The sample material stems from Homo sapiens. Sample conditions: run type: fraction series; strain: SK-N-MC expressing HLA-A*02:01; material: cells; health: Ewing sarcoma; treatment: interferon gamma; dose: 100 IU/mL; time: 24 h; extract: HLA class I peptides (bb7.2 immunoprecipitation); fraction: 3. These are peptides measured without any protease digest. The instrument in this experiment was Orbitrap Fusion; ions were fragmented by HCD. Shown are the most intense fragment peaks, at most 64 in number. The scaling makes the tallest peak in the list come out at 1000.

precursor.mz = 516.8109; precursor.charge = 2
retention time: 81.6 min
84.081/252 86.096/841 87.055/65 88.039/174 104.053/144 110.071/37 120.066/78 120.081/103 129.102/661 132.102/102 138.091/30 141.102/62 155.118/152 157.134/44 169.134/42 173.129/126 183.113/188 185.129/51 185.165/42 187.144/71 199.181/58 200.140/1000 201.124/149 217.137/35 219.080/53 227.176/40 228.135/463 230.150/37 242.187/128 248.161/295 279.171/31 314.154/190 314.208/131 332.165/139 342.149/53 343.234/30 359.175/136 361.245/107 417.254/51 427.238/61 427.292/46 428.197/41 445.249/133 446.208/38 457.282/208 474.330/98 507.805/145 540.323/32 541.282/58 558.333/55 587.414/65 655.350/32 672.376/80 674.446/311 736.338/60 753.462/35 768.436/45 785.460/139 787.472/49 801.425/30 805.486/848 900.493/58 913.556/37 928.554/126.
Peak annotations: 120.066 is y1, 248.161 is y2, 361.245 is y3, 474.330 is y4, 587.414 is y5, 674.446 is y6, 805.486 is y7, 228.135 is b2, 359.175 is b3, 446.208 is b4, 672.376 is b6, 785.460 is b7, 913.556 is b8, 457.282 is b8 2+, 230.150 is y2-H2O, 343.234 is y3-H2O, 787.472 is y7-H2O, 342.149 is b3-NH3, 428.197 is b4-H2O, 541.282 is b5-H2O, 655.350 is b6-NH3, 768.436 is b7-NH3, 87.055 is a1, 200.140 is a2, 507.805 is parent-H2O 2+, 173.129 is int SI-CO, 183.113 is int SI-H2O, 199.181 is int II-CO, 201.124 is int SI, 219.080 is int MS, 227.176 is int II, 242.187 is int IK, 314.154 is int LMS-H2O, 314.208 is int SII, 332.165 is int LMS, 427.292 is int SIII, 445.249 is int LMSI, 84.081 is immonium K-NH3, 86.096 is immonium L/I, 104.053 is immonium M
Match: NLMSIIIKT
Posterior probability: 0.99
PTMs: none
Calculated monoisotopic mass: 1031.6049 Da
Backbone bonds with an ion: 7 of 8
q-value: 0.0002
Taxon: Homo sapiens